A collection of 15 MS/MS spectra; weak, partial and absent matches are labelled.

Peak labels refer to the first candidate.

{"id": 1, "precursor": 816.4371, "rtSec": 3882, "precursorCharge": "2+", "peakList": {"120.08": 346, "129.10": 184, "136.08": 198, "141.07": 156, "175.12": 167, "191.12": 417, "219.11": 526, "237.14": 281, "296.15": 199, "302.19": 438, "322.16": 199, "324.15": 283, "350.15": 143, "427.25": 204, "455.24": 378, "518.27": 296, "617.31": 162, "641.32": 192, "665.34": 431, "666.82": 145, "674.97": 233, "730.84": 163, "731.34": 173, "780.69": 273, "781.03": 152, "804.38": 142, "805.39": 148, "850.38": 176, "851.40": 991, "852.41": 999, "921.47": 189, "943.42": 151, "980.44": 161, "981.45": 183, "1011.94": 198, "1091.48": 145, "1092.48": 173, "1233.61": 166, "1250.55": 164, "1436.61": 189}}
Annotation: 175.12 y1
Rank 1: ITHVVSSTMM[Oxidation]AGLLR (30%); alternatively ITHVVSSTM[Oxidation]MAGLLR (30%)
The peaks do not settle the modification site.
Precursor neutral mass: 1630.860 Da

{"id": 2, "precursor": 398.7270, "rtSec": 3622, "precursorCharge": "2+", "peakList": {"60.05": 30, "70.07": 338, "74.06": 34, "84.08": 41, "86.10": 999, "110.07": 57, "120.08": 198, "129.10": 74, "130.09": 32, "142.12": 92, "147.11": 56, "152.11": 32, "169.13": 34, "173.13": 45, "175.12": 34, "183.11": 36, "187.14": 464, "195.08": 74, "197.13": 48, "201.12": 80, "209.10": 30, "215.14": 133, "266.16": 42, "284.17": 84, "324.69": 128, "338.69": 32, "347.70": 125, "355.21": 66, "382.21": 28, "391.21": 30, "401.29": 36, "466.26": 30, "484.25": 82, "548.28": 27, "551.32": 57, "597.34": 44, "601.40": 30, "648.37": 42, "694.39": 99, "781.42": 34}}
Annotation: no ion series assigned
Rank 1: unidentified
Precursor neutral mass: 795.439 Da

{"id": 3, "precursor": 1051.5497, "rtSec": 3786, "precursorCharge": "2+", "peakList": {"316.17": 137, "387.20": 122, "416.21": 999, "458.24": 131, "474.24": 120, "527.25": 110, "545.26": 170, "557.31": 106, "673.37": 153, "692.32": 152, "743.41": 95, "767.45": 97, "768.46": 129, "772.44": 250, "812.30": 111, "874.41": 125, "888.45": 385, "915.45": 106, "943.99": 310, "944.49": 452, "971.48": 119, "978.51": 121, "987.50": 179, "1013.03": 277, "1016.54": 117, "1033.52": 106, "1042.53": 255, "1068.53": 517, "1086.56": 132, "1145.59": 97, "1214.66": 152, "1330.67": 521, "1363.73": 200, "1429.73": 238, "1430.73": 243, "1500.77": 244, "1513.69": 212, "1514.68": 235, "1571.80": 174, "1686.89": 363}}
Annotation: 316.17 internal PFA, 387.20 internal PFAA, 416.21 y4, 458.24 internal PFAAA, 527.25 y5-H2O, 545.26 y5, 557.31 internal PFAAAV, 673.37 b7, 692.32 y6, 772.44 b8, 888.45 y8, 943.99 y18^2, 944.49 y18^2+i, 978.51 b19^2, 987.50 y19^2, 1016.54 y9, 1086.56 b11, 1145.59 y10, 1214.66 b12, 1330.67 y12, 1429.73 y13, 1430.73 y13+i, 1500.77 y14, 1571.80 y15, 1686.89 b16
Rank 1: KSPFAAAVGQEKPVFEPGDK (99%)
Modified residues: none | Calculated mass: 2101.0844 Da | Error: +0.2 ppm | Matched intensity: 69% | Bond coverage: 13 of 19 | From protein: Protein KRI1 homolog (KRI1, Q8N9T8) | Position in protein: 479-498 | Precursor neutral mass: 2101.085 Da

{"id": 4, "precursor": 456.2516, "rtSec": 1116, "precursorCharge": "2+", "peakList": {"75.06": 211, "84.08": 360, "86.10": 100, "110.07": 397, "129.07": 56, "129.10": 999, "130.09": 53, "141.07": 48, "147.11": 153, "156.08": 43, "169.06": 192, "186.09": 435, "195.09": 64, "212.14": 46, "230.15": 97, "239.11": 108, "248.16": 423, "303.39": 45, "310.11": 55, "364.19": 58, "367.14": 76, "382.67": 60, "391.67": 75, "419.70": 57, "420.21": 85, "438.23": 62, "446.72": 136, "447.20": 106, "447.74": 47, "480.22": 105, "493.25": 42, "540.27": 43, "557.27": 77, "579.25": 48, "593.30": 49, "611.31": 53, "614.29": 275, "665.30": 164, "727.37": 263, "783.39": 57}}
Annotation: 84.08 imm K-NH3, 129.10 y1-H2O, 130.09 y1-NH3, 147.11 y1, 212.14 b2-H2O, 230.15 b2, 248.16 y2, 447.74 prec-NH3^2, 783.39 y6
Rank 1: KTRYDTK (95%)
Modified residues: none | Calculated mass: 910.4872 Da | Error: +1.6 ppm | Matched intensity: 38% | Bond coverage: 4 of 6 | From protein: Zinc finger ZZ-type and EF-hand domain-containing protein 1 (ZZEF1, O43149) | Position in protein: 1147-1153 | Precursor neutral mass: 910.489 Da

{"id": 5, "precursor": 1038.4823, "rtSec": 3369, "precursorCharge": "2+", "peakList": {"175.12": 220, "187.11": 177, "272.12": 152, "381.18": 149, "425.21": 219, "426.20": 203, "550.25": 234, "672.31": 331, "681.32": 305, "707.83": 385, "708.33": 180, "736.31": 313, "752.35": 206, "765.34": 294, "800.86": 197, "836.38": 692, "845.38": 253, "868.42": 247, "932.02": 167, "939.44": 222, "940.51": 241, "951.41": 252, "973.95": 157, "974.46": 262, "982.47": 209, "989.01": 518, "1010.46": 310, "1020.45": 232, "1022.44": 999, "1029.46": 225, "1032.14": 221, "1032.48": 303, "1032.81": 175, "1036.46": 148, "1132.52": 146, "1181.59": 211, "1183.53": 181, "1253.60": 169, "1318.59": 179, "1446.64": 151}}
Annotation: 187.11 y2, 272.12 internal AAE, 381.18 b4, 425.21 internal QAPQ, 550.25 internal PPPEE, 736.31 b7, 951.41 b9, 1022.44 b10, 1253.60 y13, 1318.59 b13, 1446.64 b14
Rank 1: ADPPPEESQAPQAQTAAAEAP (90%)
Modified residues: none | Calculated mass: 2074.9443 Da | Error: +2.7 ppm | Matched intensity: 29% | Bond coverage: 8 of 20 | From protein: Protein Wiz (WIZ, O95785) | Position in protein: 1631-1651 | Precursor neutral mass: 2074.950 Da

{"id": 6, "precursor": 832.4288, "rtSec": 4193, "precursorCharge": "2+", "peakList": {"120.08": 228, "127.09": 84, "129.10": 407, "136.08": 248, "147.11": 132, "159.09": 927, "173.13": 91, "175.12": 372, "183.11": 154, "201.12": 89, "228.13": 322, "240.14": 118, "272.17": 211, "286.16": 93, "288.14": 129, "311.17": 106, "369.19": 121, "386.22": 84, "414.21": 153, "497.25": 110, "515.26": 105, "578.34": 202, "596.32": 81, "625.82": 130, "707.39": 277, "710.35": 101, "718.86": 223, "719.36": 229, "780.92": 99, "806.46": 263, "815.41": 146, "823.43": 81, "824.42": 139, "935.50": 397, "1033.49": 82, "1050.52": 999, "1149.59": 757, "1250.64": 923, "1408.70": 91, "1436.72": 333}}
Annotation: 120.08 imm F, 159.09 imm W, 173.13 internal TV-CO, 175.12 y1, 183.11 internal TV-H2O, 201.12 internal TV, 228.13 b3, 286.16 internal VW, 288.14 internal WT, 386.22 a4, 414.21 b4, 497.25 b5-H2O, 515.26 b5, 578.34 y4, 596.32 b6-H2O, 625.82 y10^2, 707.39 y5, 710.35 y11-NH3^2, 718.86 y11^2, 719.36 y11^2+i, 806.46 y6, 823.43 prec-H2O^2, 935.50 y7, 1033.49 y8-NH3, 1050.52 y8, 1149.59 y9, 1250.64 y10, 1436.72 y11
Rank 1: GAVWTVDEVEFQKR (99%)
Modified residues: none | Calculated mass: 1662.8366 Da | Error: +3.9 ppm | Matched intensity: 81% | Bond coverage: 9 of 13 | From protein: Forkhead box protein P1 (FOXP1, Q9H334) | Position in protein: 531-544 | Precursor neutral mass: 1662.843 Da

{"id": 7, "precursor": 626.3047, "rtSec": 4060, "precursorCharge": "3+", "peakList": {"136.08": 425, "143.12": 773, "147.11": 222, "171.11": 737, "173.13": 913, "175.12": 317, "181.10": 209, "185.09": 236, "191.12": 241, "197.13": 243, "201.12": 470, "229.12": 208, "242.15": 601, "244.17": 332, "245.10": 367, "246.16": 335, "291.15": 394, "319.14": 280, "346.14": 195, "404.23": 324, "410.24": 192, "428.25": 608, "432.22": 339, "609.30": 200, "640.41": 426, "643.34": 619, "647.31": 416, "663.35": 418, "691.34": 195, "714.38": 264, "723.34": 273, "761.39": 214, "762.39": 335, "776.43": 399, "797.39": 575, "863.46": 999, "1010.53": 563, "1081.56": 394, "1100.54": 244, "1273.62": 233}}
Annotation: 147.11 y1, 291.15 a4, 319.14 b4, 404.23 a5, 432.22 b5, 643.34 y6, 691.34 y14-CH4SO^2, 714.38 y7, 723.34 y14^2, 1100.54 y11
Rank 1: GGGFLPM[Oxidation]TPM[Oxidation]AAAPEGNVK (90%)
Modified residues: oxidation on M7 and oxidation on M10 | Calculated mass: 1875.8859 Da | Error: +3.4 ppm | Matched intensity: 20% | Bond coverage: 6 of 18 | From protein: Inositol 1,4,5-trisphosphate-gated calcium channel ITPR1 (ITPR1, Q14643) | Position in protein: 948-966 | Precursor neutral mass: 1875.892 Da

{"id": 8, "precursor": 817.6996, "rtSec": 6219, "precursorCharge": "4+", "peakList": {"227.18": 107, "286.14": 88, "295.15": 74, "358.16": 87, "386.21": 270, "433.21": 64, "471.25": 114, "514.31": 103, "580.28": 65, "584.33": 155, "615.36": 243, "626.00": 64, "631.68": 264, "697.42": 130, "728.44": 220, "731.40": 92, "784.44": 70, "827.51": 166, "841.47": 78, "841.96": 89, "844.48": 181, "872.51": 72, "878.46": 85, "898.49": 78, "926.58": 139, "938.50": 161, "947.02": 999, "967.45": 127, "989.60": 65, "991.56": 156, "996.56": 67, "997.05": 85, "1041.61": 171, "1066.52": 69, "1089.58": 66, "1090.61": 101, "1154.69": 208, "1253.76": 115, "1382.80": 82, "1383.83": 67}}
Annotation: 227.18 b2, 286.14 internal VAD, 295.15 internal FF, 358.16 internal LED, 386.21 y3, 433.21 internal FVAD, 471.25 b4, 514.31 y4, 584.33 b5, 615.36 y5, 631.68 y17^3, 697.42 b6, 728.44 y6, 784.44 y14^2, 827.51 y7, 841.47 y15^2, 844.48 b7, 898.49 y16^2, 926.58 y8, 938.50 y17-NH3^2, 947.02 y17^2, 991.56 b8, 1041.61 y9, 1089.58 y20^2, 1090.61 b9, 1154.69 y10, 1253.76 y11, 1382.80 y12
Rank 1: LLEDLIFFVADVPNNGQEVLDVVITKPNR (99%)
Modified residues: none | Calculated mass: 3266.7551 Da | Error: +4.3 ppm | Matched intensity: 83% | Bond coverage: 21 of 28 | From protein: Inositol 1,4,5-trisphosphate-gated calcium channel ITPR2 (ITPR2, Q14571) | Position in protein: 475-503 | Precursor neutral mass: 3266.769 Da

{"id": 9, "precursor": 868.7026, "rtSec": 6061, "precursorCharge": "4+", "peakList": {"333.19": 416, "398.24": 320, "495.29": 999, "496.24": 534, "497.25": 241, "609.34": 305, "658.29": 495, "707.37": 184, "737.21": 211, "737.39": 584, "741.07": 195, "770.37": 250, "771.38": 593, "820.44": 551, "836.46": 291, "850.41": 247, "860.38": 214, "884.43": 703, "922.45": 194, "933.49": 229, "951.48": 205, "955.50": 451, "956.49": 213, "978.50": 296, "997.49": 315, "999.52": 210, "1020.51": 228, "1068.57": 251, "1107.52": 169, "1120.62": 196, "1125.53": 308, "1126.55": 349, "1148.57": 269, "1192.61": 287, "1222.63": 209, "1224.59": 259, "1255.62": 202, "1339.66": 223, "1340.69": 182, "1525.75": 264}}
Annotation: 658.29 y5, 707.37 b6, 771.38 y6, 884.43 y15^2, 955.50 y8, 1020.51 b9, 1068.57 y9, 1148.57 b10, 1525.75 y13
Rank 1: IVHELDQGQQLSSIGVELVDNELAILYM[Oxidation]NSK (90%)
Modified residues: oxidation on M28 | Calculated mass: 3470.7603 Da | Error: +6.0 ppm | Matched intensity: 27% | Bond coverage: 9 of 30 | From protein: Transcription elongation factor SPT6 (SUPT6H, Q7KZ85) | Position in protein: 867-897 | Precursor neutral mass: 3470.781 Da

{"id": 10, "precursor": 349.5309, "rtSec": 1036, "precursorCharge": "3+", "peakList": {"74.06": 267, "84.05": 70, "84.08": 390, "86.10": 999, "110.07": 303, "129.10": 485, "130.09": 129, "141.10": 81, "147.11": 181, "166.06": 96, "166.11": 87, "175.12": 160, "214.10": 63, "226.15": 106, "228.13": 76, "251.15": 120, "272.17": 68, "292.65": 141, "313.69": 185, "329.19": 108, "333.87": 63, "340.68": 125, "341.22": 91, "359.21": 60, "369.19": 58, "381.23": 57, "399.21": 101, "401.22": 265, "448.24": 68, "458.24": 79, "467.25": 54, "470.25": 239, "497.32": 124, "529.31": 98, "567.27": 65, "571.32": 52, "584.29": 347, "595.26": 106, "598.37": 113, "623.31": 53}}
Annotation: 74.06 y1^2, 84.05 imm E-H2O, 84.08 imm K-NH3, 86.10 imm L/I, 110.07 imm H, 129.10 y1-H2O, 130.09 y1-NH3, 147.11 y1, 251.15 b2, 381.23 y3, 458.24 y8-H2O^2, 467.25 y8^2
Rank 1: IHTGEKPHK (45%); alternatively LHTGEKPHK (45%)
These differ only by I and L, which have the same mass.
Precursor neutral mass: 1045.571 Da

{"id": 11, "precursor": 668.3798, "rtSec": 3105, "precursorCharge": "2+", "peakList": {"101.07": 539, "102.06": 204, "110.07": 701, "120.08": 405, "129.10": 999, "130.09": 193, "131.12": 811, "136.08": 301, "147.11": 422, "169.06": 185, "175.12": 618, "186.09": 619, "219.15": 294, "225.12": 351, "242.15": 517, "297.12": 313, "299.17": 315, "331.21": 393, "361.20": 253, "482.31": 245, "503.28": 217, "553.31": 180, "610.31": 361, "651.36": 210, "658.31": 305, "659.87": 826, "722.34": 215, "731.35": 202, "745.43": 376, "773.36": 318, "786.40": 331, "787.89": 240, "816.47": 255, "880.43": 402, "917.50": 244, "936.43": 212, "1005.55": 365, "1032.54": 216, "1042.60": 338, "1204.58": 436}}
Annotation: 101.07 imm Q, 102.06 imm E, 110.07 imm H, 175.12 y1, 331.21 y3, 503.28 b8^2, 659.87 prec-NH3^2, 1005.55 b8, 1042.60 y9
Rank 1: HREQLVIEVGR (90%)
Modified residues: none | Calculated mass: 1334.7419 Da | Error: +2.4 ppm | Matched intensity: 28% | Bond coverage: 3 of 10 | From protein: Activating signal cointegrator 1 complex subunit 3 (ASCC3, Q8N3C0) | Position in protein: 949-959 | Precursor neutral mass: 1334.745 Da

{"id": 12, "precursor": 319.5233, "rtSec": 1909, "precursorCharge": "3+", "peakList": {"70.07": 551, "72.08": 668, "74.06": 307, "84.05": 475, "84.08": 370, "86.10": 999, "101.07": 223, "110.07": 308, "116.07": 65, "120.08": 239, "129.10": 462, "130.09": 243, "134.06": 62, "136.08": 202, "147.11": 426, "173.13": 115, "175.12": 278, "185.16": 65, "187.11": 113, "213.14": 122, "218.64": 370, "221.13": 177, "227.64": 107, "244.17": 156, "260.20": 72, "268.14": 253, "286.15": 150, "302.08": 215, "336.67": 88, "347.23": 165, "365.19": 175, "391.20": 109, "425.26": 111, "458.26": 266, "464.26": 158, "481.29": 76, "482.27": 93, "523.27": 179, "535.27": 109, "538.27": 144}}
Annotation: 70.07 imm P, 72.08 imm V, 74.06 y1^2, 84.05 imm E-H2O, 84.08 imm K-NH3, 86.10 imm L/I, 101.07 imm Q, 129.10 y1-H2O, 130.09 y1-NH3, 147.11 y1, 260.20 y2, 268.14 b2-H2O, 286.15 b2, 347.23 y3, 365.19 b3-H2O, 458.26 y4-NH3, 464.26 b4-H2O, 481.29 internal RPVQ, 482.27 b4
Rank 1: ERPVQSLK (99%)
Modified residues: none | Calculated mass: 955.5451 Da | Error: +3.1 ppm | Matched intensity: 65% | Bond coverage: 5 of 7 | From protein: Periphilin-1 (PPHLN1, Q8NEY8) | Position in protein: 192-199 | Precursor neutral mass: 955.548 Da

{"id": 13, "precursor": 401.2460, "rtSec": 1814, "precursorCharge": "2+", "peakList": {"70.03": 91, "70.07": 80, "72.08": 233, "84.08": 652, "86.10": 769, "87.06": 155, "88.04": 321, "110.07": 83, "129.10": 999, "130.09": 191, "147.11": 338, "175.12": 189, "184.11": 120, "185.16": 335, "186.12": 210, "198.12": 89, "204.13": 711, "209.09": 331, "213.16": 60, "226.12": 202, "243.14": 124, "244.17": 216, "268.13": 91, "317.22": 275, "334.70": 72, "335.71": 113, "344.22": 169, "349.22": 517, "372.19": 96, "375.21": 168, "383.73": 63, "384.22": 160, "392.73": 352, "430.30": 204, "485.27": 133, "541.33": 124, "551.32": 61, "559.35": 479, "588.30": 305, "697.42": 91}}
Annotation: 84.08 imm K-NH3, 86.10 imm L/I, 87.06 a1, 129.10 y1-H2O, 130.09 y1-NH3, 147.11 y1, 186.12 y2-H2O, 204.13 y2, 226.12 b2-NH3, 243.14 b4^2, 317.22 y3, 335.71 y6-NH3^2, 344.22 y6^2, 372.19 b3, 392.73 prec-NH3^2, 430.30 y4, 485.27 b4, 541.33 y5-H2O, 559.35 y5
Rank 1: NKELIGK (99%)
Modified residues: none | Calculated mass: 800.4756 Da | Error: +2.3 ppm | Matched intensity: 63% | Bond coverage: 6 of 6 | Precursor neutral mass: 800.477 Da

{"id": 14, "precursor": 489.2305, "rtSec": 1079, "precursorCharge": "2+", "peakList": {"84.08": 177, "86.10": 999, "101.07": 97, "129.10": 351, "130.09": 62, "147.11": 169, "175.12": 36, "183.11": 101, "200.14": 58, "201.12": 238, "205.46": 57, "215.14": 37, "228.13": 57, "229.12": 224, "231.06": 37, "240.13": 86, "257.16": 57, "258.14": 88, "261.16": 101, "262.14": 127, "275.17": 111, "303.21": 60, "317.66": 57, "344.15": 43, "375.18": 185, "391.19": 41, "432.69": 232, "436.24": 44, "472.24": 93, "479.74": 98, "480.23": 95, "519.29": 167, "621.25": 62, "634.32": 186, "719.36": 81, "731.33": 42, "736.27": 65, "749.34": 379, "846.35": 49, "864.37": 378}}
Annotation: 84.08 imm K-NH3, 86.10 imm L/I, 129.10 y1-H2O, 130.09 y1-NH3, 147.11 y1, 201.12 a2, 229.12 b2, 231.06 internal DD, 303.21 y2, 317.66 y5^2, 344.15 b3, 375.18 y6^2, 432.69 y7^2, 519.29 y4, 634.32 y5, 731.33 y6-H2O, 749.34 y6, 846.35 y7-H2O, 864.37 y7
Rank 1: LDDDSERK (99%)
Modified residues: none | Calculated mass: 976.4462 Da | Error: +0.3 ppm | Matched intensity: 72% | Bond coverage: 6 of 7 | From protein: Cullin-associated NEDD8-dissociated protein 1 (CAND1, Q86VP6) | Position in protein: 41-48 | Precursor neutral mass: 976.446 Da

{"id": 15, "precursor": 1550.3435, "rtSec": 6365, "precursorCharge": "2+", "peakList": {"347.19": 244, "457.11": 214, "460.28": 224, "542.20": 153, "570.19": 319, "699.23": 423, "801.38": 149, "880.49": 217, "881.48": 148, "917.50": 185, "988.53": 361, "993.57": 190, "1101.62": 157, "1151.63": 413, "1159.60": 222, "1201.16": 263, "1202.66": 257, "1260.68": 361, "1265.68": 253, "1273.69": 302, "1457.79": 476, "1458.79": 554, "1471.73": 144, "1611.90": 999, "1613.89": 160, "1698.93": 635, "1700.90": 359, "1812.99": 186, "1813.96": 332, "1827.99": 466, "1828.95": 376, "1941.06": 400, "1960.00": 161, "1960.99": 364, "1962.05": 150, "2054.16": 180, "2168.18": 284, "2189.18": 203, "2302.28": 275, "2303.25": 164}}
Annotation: 801.38 b9-H2O, 917.50 y9, 988.53 y10, 1101.62 y11, 1159.60 b12, 1202.66 y12, 1273.69 y13, 1471.73 b15-NH3, 1611.90 y16, 1698.93 y17, 1827.99 y18, 1941.06 y19, 2054.16 y20, 2168.18 y21
Rank 1: LSNVSSSGSINLLESPQLATLAEDVTAALAK (90%)
Modified residues: none | Calculated mass: 3098.6347 Da | Error: +12.2 ppm | Matched intensity: 40% | Bond coverage: 11 of 30 | From protein: Microtubule-associated protein 2 (MAP2, P11137) | Position in protein: 1794-1824 | Precursor neutral mass: 3098.672 Da

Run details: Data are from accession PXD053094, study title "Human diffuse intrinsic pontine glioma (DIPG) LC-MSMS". Sampled organism(s): Homo sapiens. Recorded for this sample: material: anti-Flag immunoprecipitate from whole-cell lysate; extract: Flag affinity pull-down, SDS-PAGE gel bands. enzyme=trypsin. Recorded with HCD fragmentation (instrument: Q Exactive HF).